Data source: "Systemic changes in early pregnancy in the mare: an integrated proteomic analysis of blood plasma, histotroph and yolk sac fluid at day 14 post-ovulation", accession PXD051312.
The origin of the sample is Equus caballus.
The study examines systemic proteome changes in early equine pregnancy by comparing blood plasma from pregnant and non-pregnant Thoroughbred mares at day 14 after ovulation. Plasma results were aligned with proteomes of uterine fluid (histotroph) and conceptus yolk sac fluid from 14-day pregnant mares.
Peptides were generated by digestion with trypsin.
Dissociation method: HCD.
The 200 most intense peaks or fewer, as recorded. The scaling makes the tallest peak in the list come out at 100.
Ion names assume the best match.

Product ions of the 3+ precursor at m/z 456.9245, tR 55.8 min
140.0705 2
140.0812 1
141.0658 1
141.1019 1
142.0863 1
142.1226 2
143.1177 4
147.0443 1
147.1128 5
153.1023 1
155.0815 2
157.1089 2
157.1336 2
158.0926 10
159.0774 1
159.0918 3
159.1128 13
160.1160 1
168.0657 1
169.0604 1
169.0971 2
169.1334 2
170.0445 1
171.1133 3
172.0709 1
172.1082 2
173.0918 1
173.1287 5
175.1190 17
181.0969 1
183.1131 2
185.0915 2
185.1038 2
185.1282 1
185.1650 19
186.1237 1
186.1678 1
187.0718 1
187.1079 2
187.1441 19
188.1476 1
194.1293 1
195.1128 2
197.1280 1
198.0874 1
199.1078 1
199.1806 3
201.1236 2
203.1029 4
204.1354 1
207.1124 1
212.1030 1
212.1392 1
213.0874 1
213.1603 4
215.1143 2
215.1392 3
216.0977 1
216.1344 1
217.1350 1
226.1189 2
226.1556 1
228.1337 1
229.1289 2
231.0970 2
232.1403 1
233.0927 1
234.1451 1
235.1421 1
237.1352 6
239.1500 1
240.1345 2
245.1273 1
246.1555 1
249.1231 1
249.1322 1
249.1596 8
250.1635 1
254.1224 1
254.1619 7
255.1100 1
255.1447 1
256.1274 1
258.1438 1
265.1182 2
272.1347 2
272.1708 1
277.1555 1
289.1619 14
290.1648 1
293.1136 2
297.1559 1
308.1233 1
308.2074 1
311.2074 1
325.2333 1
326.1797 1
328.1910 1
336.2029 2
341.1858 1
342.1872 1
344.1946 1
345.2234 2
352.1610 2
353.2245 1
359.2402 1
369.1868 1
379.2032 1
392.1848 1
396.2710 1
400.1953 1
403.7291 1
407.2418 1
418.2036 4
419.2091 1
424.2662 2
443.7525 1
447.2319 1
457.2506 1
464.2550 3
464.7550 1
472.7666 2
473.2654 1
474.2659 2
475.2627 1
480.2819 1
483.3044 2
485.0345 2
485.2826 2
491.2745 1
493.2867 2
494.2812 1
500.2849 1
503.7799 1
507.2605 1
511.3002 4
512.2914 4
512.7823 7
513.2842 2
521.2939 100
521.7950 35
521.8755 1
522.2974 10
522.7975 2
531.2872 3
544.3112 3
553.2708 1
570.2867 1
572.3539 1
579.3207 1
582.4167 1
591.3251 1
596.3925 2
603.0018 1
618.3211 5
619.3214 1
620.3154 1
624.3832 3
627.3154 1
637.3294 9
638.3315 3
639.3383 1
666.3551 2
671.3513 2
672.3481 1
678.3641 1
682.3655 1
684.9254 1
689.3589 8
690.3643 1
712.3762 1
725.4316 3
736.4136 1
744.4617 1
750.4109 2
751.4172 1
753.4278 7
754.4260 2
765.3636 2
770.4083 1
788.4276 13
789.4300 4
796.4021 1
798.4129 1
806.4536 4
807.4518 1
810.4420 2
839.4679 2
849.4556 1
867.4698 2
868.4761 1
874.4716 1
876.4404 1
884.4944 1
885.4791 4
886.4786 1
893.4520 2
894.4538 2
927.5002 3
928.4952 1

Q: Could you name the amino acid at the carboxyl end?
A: That is arginine (R).

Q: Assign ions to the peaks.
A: internal-AS-H2O at 141.0658, internal-VA-CO at 143.1177, y1-H2O at 157.1089, y1-NH3 at 158.0926, internal-AS at 159.0774, internal-EG-H2O at 169.0604, internal-VA at 171.1133, internal-SL-CO at 173.1287, y1 at 175.1190, internal-SL-H2O at 183.1131, internal-DP-CO at 185.0915, a2 at 185.1650, a2 M+1 at 186.1678, internal-EG at 187.0718, internal-SL at 201.1236, internal-DP at 213.0874, b2 at 213.1603, y2-NH3 at 215.1143, y2 at 232.1403, internal-VAS-H2O at 240.1345, internal-PR at 254.1619, internal-VAS at 258.1438, y3-NH3 at 272.1347, y3 at 289.1619, y3 M+1 at 290.1648, b3 at 328.1910, internal-DPR at 369.1868, y4-H2O at 400.1953, y4 at 418.2036, y4 M+1 at 419.2091, internal-PRVA at 424.2662, y9-NH3^2 at 464.2550, y9-NH3^2 M+1 at 464.7550, y9^2 at 472.7666, y9^2 M+1 at 473.2654, internal-PRVAS at 511.3002, y10-H2O^2 at 512.2914, y10-NH3^2 at 512.7823, y10-NH3^2 M+1 at 513.2842, y10^2 at 521.2939, y10^2 M+1 at 521.7950, y10^2 M+2 at 522.2974, y10^2 M+3 at 522.7975, y5 at 531.2872, y6 at 618.3211, y6 M+1 at 619.3214, internal-PRVASL at 624.3832, y7-H2O at 671.3513, y7 at 689.3589, y7 M+1 at 690.3643, y8-H2O at 770.4083, y8 at 788.4276, y8 M+1 at 789.4300, y9-NH3 at 927.5002, y9-NH3 M+1 at 928.4952

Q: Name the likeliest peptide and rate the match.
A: VLDPRVASLEGGR - secure

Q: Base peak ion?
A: m/z 521.2939 is due to y10^2, that is, the last 10 residues (PRVASLEGGR), charge 2+.

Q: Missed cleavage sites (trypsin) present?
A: 1 left uncut: after R5.